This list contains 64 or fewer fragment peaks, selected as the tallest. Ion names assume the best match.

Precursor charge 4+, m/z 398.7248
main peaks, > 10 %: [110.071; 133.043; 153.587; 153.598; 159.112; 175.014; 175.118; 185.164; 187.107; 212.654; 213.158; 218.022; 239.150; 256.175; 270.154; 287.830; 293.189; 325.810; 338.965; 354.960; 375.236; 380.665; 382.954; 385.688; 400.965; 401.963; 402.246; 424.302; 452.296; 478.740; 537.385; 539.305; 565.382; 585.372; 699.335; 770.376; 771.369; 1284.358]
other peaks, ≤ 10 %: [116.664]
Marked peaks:
| m/z | ion |
|---|---|
| 175.118 | y1 |
| 402.246 | y4 |
| 539.305 | y5 |
| 270.154 | y5++ |
| 699.335 | y6 |
| 770.376 | y7 |
| 385.688 | y7++ |
| 478.740 | y9++ |
| 256.175 | b2 |
| 452.296 | b4 |
| 565.382 | b5 |
| 239.150 | b2-NH3 |
| 424.302 | a4 |
| 537.385 | a5 |
| 110.071 | Imm-H |
| 133.043 | Imm-C(cam) |
Hits:
- VRPVLASVAC[Carbamidomethyl]HGAVR, 99%
Mods: carbamidomethylation on C10 | Chemical formula: C68H118N24O18S | Calculated monoisotopic mass: 1590.8777 Da | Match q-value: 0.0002 | Neutral mass: 1590.870 Da | Order not fixed by the main ion series: V1-R2, P3-V4, S7-V8, G12-V14

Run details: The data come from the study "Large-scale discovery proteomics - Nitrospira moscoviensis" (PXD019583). Sample source (organism): Nitrospira moscoviensis. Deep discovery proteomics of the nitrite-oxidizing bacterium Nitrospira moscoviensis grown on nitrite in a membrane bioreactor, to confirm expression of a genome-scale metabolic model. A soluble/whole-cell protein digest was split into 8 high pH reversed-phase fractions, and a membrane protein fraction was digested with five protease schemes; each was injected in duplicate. Conditions of this sample: run type: fraction series; strain: M-1; genome: NZ_CP011801.1; material: cells; medium: NOB mineral salts medium with nitrite; setting: membrane bioreactor, steady state; extract: soluble protein fraction, high pH reversed-phase fractionated; fraction: high pH fraction 7. Protease used: trypsin. Note that the instrument was Q Exactive.